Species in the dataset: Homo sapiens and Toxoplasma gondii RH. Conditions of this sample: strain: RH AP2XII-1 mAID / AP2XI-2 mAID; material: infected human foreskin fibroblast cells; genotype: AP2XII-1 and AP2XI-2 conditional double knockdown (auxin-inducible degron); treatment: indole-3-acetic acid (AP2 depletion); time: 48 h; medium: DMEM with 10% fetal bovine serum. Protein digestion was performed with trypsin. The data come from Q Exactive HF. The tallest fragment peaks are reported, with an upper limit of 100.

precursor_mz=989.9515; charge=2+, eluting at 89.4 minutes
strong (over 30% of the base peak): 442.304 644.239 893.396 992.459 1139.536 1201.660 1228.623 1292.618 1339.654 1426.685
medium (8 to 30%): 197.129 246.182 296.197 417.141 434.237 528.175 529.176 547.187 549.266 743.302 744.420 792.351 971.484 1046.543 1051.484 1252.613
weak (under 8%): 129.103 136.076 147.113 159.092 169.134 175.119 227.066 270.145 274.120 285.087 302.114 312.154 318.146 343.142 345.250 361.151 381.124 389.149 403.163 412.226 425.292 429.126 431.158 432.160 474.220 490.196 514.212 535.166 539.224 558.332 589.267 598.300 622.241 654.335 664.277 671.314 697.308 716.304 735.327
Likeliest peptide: ATYGC[+57.0215]SSLFVTGADDGTTR [very high]
Elemental formula: C82H127N23O32S; Monoisotopic mass: 1977.8738 Da; Mass error: +7.4 ppm; Matched intensity: 42%; Backbone bonds with an ion: 11 of 18; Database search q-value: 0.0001; Neutral mass: 1977.888 Da; Residues the ladder does not order: A1-C5, A13-D14, G16-T18
Peaks accounted for: 1139.536 (y11) | 893.396 (y9) | 992.459 (y10) | 1339.654 (y13) | 1426.685 (y14) | 1252.613 (y12) | 792.351 (y8) | 434.237 (y4) | 549.266 (y5) | 735.327 (y7) | 136.076 (imm Y) | 175.119 (y1) | 381.124 (internal-YGC[+57.0215]) | 318.146 (b3-H2O)